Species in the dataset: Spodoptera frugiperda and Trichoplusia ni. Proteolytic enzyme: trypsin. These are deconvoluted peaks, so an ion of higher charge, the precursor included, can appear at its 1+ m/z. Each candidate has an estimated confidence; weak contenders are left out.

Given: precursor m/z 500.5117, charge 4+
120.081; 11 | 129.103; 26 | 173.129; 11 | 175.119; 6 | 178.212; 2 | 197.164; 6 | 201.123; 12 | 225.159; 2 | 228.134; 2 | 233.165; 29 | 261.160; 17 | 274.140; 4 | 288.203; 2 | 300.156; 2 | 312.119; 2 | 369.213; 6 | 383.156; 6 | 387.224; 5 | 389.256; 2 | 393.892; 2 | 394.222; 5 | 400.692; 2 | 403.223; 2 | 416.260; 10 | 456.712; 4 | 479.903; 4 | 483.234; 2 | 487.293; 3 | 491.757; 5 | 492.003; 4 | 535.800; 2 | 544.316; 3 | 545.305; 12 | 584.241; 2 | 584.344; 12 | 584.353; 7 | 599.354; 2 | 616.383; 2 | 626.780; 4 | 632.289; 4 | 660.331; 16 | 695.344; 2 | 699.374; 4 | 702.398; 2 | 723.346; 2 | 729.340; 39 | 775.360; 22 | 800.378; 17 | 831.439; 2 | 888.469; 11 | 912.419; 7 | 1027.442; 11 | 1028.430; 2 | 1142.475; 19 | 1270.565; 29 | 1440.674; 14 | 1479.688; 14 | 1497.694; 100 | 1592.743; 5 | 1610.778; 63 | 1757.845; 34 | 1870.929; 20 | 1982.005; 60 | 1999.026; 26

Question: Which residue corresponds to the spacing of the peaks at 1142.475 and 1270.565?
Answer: The observed gap, 128.090, agrees with the residue mass of lysine (K), 128.095.

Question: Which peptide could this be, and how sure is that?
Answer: KLFIGGIKDDHDDEQLR
Certainty: secure

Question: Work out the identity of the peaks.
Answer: Imm-F at 120.081; y1 at 175.119; b2-NH3 at 225.159; internal-IGG at 228.134; internal-LF-CO at 233.165; internal-LF at 261.160; y2 at 288.203; b3 at 389.256; y3 at 416.260; y7++ at 456.712; b10-NH3++ at 535.800; b10++ at 544.316; y4 at 545.305; b6-NH3 at 599.354; b6 at 616.383; y10-H2O++ at 626.780; y5 at 660.331; y6 at 775.360; y7 at 912.419; y8 at 1027.442; y9 at 1142.475; y10 at 1270.565; y12 at 1440.674; y13-H2O at 1479.688; y13 at 1497.694; y14 at 1610.778; y15 at 1757.845; y16 at 1870.929; precursor at 1999.026

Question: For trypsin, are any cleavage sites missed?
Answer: The sequence shows 2: after K1 and K8.

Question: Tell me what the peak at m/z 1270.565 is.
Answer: m/z 1270.565 represents y10, namely the last 10 residues (KDDHDDEQLR), charge 1+.

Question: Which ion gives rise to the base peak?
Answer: m/z 1497.694 corresponds to y13, i.e. the last 13 residues (GGIKDDHDDEQLR), charge 1+.

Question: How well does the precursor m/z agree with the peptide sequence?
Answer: The calculated m/z is 500.5115, so the error is +0.3 ppm.